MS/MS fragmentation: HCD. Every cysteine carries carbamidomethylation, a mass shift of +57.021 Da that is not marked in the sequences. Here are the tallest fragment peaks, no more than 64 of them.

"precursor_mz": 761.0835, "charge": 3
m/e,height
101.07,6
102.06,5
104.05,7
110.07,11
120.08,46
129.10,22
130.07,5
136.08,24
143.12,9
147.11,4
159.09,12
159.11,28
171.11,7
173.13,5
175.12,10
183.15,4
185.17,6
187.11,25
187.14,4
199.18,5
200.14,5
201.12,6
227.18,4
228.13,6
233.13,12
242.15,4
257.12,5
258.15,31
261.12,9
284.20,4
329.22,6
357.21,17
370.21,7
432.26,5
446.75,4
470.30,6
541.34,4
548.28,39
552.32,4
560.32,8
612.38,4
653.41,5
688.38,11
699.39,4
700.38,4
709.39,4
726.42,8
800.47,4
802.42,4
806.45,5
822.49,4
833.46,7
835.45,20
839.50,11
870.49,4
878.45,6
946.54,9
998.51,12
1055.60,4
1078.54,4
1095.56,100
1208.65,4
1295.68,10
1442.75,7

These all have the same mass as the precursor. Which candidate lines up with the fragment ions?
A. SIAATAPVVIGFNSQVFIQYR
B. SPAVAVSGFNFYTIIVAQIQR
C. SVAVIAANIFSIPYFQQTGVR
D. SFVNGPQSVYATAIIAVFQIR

It's C: SVAVIAANIFSIPYFQQTGVR. Count of matched b and y ions: 3 for A, 2 for B, 19 for C and 1 for D.

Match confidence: firm, 99%
Peak assignments: 101.07 [immonium Q], 120.08 [immonium F], 136.08 [immonium Y], 143.12 [internal VA-28], 159.11 [a2], 171.11 [internal VA], 173.13 [internal SI-28], 175.12 [y1], 187.11 [b2], 200.14 [internal NI-28], 201.12 [internal SI], 228.13 [internal NI], 233.13 [internal PY-28], 257.12 [internal QQ], 258.15 [b3], 261.12 [internal PY], 284.20 [internal AVI], 329.22 [a4], 357.21 [b4], 370.21 [internal IAAN], 432.26 [y4], 470.30 [b5], 541.34 [b6], 548.28 [y9^2+], 560.32 [y5], 612.38 [b7], 688.38 [y6], 709.39 [b8-17], 726.42 [b8], 835.45 [y7], 839.50 [b9], 998.51 [y8], 1055.60 [b11-18], 1078.54 [y9-17], 1095.56 [y9], 1208.65 [y10], 1295.68 [y11], 1442.75 [y12]